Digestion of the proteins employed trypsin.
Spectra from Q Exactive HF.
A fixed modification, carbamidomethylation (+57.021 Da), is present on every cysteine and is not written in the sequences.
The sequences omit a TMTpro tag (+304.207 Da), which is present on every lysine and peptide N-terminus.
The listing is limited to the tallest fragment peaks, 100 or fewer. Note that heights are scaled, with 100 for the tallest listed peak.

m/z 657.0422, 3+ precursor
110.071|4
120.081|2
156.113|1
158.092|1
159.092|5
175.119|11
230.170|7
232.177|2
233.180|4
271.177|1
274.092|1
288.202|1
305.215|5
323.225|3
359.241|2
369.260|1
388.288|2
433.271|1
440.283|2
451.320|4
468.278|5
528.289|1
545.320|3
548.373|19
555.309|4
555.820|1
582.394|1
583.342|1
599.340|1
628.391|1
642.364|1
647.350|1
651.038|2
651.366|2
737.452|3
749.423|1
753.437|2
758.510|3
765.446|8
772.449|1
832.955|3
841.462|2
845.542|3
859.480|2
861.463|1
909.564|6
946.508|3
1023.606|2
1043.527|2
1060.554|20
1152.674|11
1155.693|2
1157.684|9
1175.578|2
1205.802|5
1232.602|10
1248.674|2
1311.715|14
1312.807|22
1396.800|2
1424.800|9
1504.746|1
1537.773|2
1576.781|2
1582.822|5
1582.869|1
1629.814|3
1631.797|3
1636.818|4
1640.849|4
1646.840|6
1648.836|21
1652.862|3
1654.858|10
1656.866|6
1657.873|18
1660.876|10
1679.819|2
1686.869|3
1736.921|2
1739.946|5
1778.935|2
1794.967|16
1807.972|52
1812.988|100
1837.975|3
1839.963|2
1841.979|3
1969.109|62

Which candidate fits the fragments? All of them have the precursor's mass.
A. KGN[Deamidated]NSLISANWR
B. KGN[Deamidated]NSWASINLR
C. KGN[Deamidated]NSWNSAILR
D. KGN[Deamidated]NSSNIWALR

D, peptide KGN[Deamidated]NSSNIWALR.

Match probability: 99%
Explained peaks:
| m/z | ion |
|---|---|
| 158.092 | y1-NH3 |
| 159.092 | Imm-W |
| 175.119 | y1 |
| 271.177 | y2-NH3 |
| 288.202 | y2 |
| 305.215 | cleaved tag |
| 359.241 | y3 |
| 369.260 | b1++ |
| 528.289 | y4-NH3 |
| 545.320 | y4 |
| 555.820 | b5++ |
| 599.340 | b6++ |
| 647.350 | b7-H2O++ |
| 651.038 | precursor-H2O+++ |
| 651.366 | precursor-NH3+++ |
| 772.449 | y6 |
| 832.955 | b10-NH3++ |
| 841.462 | b10++ |
| 859.480 | y7 |
| 909.564 | b3 |
| 946.508 | y8 |
| 1023.606 | b4 |
| 1043.527 | y9-NH3 |
| 1060.554 | y9 |
| 1175.578 | y10 |
| 1232.602 | y11 |
| 1311.715 | b7 |
| 1396.800 | a8 |
| 1424.800 | b8 |
| 1969.109 | precursor |